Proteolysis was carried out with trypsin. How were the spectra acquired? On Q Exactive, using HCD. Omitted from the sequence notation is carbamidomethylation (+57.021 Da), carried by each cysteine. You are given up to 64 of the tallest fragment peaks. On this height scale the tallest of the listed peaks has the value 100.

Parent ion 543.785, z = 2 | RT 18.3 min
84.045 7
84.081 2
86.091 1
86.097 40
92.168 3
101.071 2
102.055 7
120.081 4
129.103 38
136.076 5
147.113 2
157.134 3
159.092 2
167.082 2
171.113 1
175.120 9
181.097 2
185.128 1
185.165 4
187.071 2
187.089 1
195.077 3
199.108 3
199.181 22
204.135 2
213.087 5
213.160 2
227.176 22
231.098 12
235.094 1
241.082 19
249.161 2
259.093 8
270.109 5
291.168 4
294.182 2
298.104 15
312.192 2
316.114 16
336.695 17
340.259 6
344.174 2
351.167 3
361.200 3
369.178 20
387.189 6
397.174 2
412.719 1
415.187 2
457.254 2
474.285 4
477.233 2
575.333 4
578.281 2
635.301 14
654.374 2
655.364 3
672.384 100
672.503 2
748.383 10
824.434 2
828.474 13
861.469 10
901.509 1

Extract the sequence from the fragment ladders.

The precursor's neutral mass is 1085.555 Da, given m/z 543.785 and charge 2+.

The y series goes from the C-terminus, and its starting value is water plus a proton (19.018):
y1 175.120: +156.102 = R
y2 361.200: +186.080 = W
y3 474.285: +113.085 = L/I
y4 575.333: +101.048 = T
y5 672.384: +97.051 = P
y(n) 828.474: +156.090 = possibly R, or G + V (order not shown)
From: last y ion; to: whole peptide (MH+); difference: 258.09 = tentatively E + E

b ladder as read from the N-terminus, with a proton (1.007) as the base:
b2 259.093: +258.086 = tentatively E + E
b3 316.114: +57.021 = G
b4 415.187: +99.073 = V

What the steps support is {258.086}GVPTLWR; they leave the rest open. Each L may be isoleucine.

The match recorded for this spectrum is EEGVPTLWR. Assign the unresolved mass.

EE accounts for the 258.086 gap (calc. 258.085).
The whole peptide comes to 1085.551 Da, against 1085.555 measured.

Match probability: 0.99
Fragment ions: 672.384 y5, 86.097 immonium L/I, 241.082 b2-H2O, 336.695 y5^2+, 316.114 b3, 298.104 b3-H2O, 828.474 y7, 231.098 a2, 175.120 y1, 259.093 b2, 102.055 a1, 84.045 immonium E-H2O, 387.189 a4, 474.285 y3, 575.333 y4, 655.364 y5-NH3, 361.200 y2, 199.108 int. PT, 397.174 b4-H2O, 654.374 y5-H2O, 415.187 b4, 187.071 int. EG, 159.092 immonium W, 294.182 int. PTL-H2O, 344.174 y2-NH3, 312.192 int. PTL, 181.097 int. PT-H2O, 457.254 y3-NH3, 171.113 int. PT-CO